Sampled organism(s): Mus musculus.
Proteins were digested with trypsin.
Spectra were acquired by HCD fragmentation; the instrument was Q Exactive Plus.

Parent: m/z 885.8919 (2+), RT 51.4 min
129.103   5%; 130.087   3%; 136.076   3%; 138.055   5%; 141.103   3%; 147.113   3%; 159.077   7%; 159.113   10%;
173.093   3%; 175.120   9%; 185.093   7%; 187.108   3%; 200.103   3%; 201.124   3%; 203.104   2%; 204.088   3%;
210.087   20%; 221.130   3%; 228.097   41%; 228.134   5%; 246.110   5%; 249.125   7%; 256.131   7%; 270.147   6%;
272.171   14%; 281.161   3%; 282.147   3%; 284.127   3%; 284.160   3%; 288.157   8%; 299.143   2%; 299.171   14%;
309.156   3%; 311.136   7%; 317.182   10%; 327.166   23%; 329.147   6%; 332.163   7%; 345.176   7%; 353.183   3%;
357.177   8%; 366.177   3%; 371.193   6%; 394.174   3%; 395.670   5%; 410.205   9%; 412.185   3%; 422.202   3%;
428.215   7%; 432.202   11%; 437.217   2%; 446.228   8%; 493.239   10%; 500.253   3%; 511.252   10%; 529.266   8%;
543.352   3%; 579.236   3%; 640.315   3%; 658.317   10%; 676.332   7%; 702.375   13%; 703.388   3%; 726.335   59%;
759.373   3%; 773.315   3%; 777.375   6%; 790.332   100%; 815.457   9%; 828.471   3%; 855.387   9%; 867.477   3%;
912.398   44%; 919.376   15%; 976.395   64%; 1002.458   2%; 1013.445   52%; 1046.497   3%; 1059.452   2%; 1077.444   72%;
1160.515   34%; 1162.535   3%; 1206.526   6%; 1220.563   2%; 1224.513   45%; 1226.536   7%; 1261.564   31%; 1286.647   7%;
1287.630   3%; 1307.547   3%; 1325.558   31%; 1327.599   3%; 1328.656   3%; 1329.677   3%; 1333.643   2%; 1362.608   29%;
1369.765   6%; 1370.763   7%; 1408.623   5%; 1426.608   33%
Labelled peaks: 175.120 = y1; 272.171 = y2; 432.202 = y3; 579.236 = y4; 790.332 = y6; 919.376 = y7; 976.395 = y8; 1077.444 = y9; 1224.513 = y10; 1325.558 = y11; 1426.608 = y12; 159.077 = b2; 246.110 = b3; 345.176 = b4; 446.228 = b5; 726.335 = y6-CH4SO; 912.398 = y8-CH4SO; 1013.445 = y9-CH4SO; 1160.515 = y10-CH4SO; 1261.564 = y11-CH4SO; 1307.547 = y11-H2O; 1362.608 = y12-CH4SO; 228.097 = b3-H2O; 327.166 = b4-H2O; 428.215 = b5-H2O; 529.266 = b6-H2O; 676.332 = b7-H2O; 777.375 = b8-H2O; 317.182 = a4; 159.113 = int(SV-CO); 185.093 = int(TT-H2O); 187.108 = int(SV); 201.124 = int(VT); 203.104 = int(TT); 221.130 = int(TF-CO); 249.125 = int(TF); 270.147 = int(SVT-H2O); 288.157 = int(SVT)
Interpretation: ASSVTTFTGEPNM(ox)C(cam)PR
Chance of being right: 0.99
Formula: C72H115N21O27S2
Theoretical neutral mass: 1769.7713 Da
Bonds covered: 13 of 15
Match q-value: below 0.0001
Taxon: Mus musculus
Precursor neutral mass: 1769.769 Da
Order not shown by the fragments: A1-S2, P11-N12